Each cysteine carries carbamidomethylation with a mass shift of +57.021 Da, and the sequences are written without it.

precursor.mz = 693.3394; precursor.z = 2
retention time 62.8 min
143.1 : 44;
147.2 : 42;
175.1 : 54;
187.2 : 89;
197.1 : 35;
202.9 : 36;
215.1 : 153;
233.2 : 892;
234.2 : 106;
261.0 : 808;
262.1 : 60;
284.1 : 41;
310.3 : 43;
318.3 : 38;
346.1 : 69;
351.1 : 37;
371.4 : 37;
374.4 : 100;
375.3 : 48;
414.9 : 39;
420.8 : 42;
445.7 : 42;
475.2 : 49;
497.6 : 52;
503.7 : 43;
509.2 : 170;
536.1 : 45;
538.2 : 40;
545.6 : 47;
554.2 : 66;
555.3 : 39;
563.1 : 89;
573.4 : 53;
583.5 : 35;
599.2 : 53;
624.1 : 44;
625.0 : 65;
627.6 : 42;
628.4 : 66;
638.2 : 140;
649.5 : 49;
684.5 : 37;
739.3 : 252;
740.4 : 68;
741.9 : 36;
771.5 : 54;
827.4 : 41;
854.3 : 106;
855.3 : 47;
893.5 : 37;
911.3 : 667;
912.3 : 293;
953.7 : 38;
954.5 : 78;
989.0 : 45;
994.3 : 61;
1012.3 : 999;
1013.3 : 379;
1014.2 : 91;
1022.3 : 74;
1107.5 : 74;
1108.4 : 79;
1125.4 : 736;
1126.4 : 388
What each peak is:
y1 175.1
a2 233.2
b2 261.0
b3 374.4
b4 475.2
y4 509.2
y10++ 563.1
y5 638.2
y6 739.3
y6 isotope 740.4
y7 854.3
y7 isotope 855.3
y8 911.3
y8 isotope 912.3
y9-H2O 994.3
y9 1012.3
y9 isotope 1013.3
y10-H2O 1107.5
y10-NH3 1108.4
y10 1125.4
y10 isotope 1126.4
ID: LFLTGDTEYGNR
Estimated confidence: 0.99
Precursor mass error: +1.4 ppm | Cleavages seen: 8 of 11 | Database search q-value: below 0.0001 | Protein's organism: Filifactor alocis | Neutral mass: 1384.664 Da | Order not shown by the fragments: L1-F2, Y9-N11

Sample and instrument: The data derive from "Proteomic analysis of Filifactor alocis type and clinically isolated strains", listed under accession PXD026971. The origin of the sample is Filifactor alocis. Recorded for this sample: material: cells; medium: fastidious anaerobe agar; time: 3 days; extract: tryptic digest (PreOmics iST). Proteins were digested with trypsin. The measurements used Orbitrap Fusion as the mass spectrometer and HCD for fragmentation. Low-resolution MS/MS; allow 0.5 m/z on fragment masses.